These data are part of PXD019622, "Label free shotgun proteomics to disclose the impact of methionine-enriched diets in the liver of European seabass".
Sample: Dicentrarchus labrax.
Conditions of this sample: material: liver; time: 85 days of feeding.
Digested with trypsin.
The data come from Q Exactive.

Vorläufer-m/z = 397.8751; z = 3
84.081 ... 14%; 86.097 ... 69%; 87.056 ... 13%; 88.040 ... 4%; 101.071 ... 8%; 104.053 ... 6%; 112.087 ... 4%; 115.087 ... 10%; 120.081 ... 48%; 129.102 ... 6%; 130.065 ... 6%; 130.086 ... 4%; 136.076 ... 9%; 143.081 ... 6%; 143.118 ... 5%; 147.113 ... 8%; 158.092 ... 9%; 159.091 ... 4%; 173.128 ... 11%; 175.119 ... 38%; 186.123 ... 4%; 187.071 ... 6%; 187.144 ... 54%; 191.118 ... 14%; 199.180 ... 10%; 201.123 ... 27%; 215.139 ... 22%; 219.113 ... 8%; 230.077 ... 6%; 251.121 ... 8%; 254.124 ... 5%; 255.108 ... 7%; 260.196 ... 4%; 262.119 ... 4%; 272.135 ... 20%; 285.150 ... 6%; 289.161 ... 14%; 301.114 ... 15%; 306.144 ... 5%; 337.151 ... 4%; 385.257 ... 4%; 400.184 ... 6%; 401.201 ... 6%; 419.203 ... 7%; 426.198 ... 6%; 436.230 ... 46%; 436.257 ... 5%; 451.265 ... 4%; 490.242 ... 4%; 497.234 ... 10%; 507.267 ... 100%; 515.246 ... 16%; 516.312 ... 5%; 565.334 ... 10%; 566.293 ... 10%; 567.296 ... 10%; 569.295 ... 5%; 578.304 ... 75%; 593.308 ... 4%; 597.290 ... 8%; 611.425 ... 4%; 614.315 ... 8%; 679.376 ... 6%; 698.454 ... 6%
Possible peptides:
* TLADNVAAFNR | very high
Modified residues: none | Theoretical neutral mass: 1190.6044 Da | Precursor mass error: -0.8 ppm | Backbone bonds with an ion: 8 of 10 | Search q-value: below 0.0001 | Protein match: (S)-2-hydroxy-acid oxidase (hao1, A0A8C4EIC0) | Residues: 36-46 | Species: Dicentrarchus labrax | Measured neutral mass: 1190.603 Da | Order not shown by the fragments: T1-L2, A3-D4
Assignments:
* 86.097 = imm L/I
* 87.056 = imm N
* 88.040 = imm D
* 112.087 = imm R-NH3
* 115.087 = internal AA-CO
* 120.081 = imm F
* 143.081 = internal AA
* 158.092 = y1-NH3+
* 175.119 = y1+
* 187.071 = internal AD
* 187.144 = a2+
* 191.118 = internal AF-CO
* 215.139 = b2+
* 219.113 = internal AF
* 230.077 = internal DN
* 262.119 = internal FN
* 272.135 = y2-NH3+
* 289.161 = y2+
* 301.114 = internal ADN
* 400.184 = internal ADNV
* 401.201 = b4+
* 419.203 = y3-NH3+
* 436.230 = y3+
* 490.242 = y4-NH3+
* 497.234 = b5-H2O+
* 507.267 = y4+
* 515.246 = b5+
* 578.304 = y5+
* 597.290 = b6-NH3+
* 614.315 = b6+